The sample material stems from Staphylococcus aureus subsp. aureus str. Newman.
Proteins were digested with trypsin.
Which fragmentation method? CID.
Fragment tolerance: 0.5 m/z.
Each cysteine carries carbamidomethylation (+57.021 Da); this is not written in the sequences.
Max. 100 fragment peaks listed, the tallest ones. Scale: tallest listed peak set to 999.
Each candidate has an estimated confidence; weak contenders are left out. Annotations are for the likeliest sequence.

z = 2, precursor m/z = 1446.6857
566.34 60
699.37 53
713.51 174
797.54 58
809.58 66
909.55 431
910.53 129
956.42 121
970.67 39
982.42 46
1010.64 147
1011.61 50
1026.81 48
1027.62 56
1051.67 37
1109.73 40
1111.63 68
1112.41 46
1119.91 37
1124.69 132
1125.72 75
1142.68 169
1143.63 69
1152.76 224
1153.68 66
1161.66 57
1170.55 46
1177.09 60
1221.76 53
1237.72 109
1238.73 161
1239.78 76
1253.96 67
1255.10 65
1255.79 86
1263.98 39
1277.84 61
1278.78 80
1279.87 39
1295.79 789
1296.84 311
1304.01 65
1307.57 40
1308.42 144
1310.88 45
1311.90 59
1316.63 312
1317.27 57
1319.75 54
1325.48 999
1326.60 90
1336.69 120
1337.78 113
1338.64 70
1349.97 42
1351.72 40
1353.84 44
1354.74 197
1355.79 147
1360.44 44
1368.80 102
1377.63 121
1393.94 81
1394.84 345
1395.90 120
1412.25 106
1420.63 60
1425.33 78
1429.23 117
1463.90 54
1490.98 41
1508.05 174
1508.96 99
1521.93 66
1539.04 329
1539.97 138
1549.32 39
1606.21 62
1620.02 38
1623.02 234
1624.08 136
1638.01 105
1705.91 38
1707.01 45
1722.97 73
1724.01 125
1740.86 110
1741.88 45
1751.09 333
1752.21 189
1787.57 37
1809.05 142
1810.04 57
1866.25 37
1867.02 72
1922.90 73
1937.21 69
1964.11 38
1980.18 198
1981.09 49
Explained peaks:
  809.58 y6
  1152.76 y9
  1539.04 y13
  1638.01 y14
  1751.09 y15
  1026.81 y17 2+
  1027.62 b8
  1142.68 b9
  1255.79 b10
  1354.74 b11
  1740.86 b15
  1325.48 b22 2+
  1463.90 y12-H2O
  1521.93 y13-NH3
  1620.02 y14-H2O
  1010.64 b8-NH3
  1124.69 b9-H2O
  1237.72 b10-H2O
  1238.73 b10-NH3
  1336.69 b11-H2O
  1722.97 b15-H2O
  699.37 a6
  1011.61 b8-NH3 iso1
  1125.72 b9-H2O iso1
  1143.63 b9 iso1
  1153.68 y9 iso1
  1239.78 b10-NH3 iso1
  1355.79 b11 iso1
  1539.97 y13 iso1
  1741.88 b15 iso1
  1752.21 y15 iso1
Best match: FYTEEGNWDLVGNNTPVFFFRDPK, probability 90%
PTMs: none; Theoretical neutral mass: 2891.3555 Da; Error: +0.5 ppm; Matched intensity: 39%; Bond coverage: 8 of 23